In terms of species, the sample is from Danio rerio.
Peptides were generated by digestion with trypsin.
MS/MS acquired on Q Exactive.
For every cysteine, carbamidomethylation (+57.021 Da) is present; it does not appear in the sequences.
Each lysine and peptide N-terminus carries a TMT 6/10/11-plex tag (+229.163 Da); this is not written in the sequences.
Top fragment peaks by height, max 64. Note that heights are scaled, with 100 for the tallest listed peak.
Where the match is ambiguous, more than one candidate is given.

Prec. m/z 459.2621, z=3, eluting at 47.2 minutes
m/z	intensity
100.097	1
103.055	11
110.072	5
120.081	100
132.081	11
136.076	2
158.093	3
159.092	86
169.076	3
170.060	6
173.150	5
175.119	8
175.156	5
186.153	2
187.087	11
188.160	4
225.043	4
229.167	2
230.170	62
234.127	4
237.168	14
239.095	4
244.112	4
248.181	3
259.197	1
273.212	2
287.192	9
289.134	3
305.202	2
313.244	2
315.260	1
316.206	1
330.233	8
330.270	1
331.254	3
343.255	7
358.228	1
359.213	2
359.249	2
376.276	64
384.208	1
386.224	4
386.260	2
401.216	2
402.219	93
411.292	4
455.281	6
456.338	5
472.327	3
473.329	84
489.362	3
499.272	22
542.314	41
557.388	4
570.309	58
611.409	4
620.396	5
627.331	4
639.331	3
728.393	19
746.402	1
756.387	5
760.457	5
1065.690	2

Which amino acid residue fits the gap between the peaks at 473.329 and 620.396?
The interval measures 147.067 and matches phenylalanine (F), residue mass 147.068.

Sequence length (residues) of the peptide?
The peptide is 8 residues long.

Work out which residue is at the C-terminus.
Lysine, K.

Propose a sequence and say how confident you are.
GDPAWFPK
Est. probability: 0.99

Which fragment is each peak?
immonium F (120.081) | immonium W (159.092) | tag ion (230.170) | y2++ (237.168) | a1 (259.197) | b1 (287.192) | y1-NH3 (359.249) | y1 (376.276) | b2-H2O (384.208) | b2 (402.219) | y2 (473.329) | b3 (499.272) | a4 (542.314) | b4 (570.309) | y3 (620.396) | a5 (728.393) | b5 (756.387)